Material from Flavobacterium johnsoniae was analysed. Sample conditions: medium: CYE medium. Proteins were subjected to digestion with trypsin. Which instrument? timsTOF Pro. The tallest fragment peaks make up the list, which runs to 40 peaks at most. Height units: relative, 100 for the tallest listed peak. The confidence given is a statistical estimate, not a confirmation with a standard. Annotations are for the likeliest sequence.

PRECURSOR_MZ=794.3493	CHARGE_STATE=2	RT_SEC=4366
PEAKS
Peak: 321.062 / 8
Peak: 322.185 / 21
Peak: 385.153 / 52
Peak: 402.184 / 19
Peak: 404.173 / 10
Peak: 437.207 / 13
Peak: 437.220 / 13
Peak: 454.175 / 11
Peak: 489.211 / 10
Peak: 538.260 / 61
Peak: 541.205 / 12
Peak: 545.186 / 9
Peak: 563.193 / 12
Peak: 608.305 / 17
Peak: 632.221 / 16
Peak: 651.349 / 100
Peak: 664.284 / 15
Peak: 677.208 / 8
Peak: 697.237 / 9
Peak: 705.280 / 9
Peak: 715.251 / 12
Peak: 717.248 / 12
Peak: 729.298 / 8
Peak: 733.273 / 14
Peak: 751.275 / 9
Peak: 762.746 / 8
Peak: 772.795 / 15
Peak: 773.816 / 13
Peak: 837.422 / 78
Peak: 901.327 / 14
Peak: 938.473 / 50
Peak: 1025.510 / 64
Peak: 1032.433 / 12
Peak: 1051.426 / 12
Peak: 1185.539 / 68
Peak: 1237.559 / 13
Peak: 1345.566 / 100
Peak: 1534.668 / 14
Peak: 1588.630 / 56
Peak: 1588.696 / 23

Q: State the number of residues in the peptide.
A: Length: 12 residues.

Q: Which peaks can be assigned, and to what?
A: 322.185 is y2 +FR | 437.220 is y3 +D | 538.260 is y4 +T | 651.349 is y5 +L | 837.422 is y6 +W | 938.473 is y7 +T | 1025.510 is y8 +S | 1185.539 is y9 +C(cam) | 1345.566 is y10 +C(cam) | 563.193 is b4 | 751.275 is b6 +ST | 664.284 is y10-18(2+) | 385.153 is b3-18 | 545.186 is b4-18 | 632.221 is b5-18 | 733.273 is b6-18 | 1032.433 is b8-18

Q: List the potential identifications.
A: ELC(cam)C(cam)STWLTDFR
Confidence: very high

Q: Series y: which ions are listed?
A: y2, y3, y4, y5, y6, y7, y8, y9 and y10.

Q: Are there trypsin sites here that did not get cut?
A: The peptide contains none.